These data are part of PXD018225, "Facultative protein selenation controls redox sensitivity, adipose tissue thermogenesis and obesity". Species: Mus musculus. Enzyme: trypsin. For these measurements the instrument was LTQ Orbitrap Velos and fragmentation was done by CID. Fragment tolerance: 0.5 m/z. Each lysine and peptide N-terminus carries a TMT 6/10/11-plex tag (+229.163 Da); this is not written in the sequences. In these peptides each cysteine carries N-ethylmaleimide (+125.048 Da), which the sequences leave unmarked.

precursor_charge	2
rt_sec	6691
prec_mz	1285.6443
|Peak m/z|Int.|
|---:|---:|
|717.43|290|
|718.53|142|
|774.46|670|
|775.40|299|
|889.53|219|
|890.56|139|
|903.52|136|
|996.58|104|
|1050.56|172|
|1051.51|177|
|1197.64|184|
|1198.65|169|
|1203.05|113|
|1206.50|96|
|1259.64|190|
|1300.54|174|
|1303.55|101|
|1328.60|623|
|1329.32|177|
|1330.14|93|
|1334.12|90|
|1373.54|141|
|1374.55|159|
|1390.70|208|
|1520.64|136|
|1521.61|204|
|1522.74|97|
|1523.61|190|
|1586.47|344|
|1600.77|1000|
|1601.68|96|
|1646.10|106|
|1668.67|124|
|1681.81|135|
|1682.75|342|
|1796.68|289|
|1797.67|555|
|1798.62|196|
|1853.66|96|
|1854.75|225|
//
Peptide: LATGSDDNCAAFFEGPPFK, fairly high
Chemical formula: C111[13C]8H174N24[15N]2O35S; Error: +6.8 ppm; Bond coverage: 5 of 18; Taxon: Mus musculus; Stretches of unproven order: L1-D7, N8-A11, E14-G15, P16-K19
Peak identities: 717.43 y4, 718.53 y4 iso1, 774.46 y5 or b6, 889.53 b7, 890.56 b7 iso1, 903.52 y6, 1050.56 y7, 1197.64 y8, 1198.65 y8 iso1, 1373.54 b11, 1520.64 b12, 1681.81 y12, 1796.68 b14 or y13, 1853.66 b15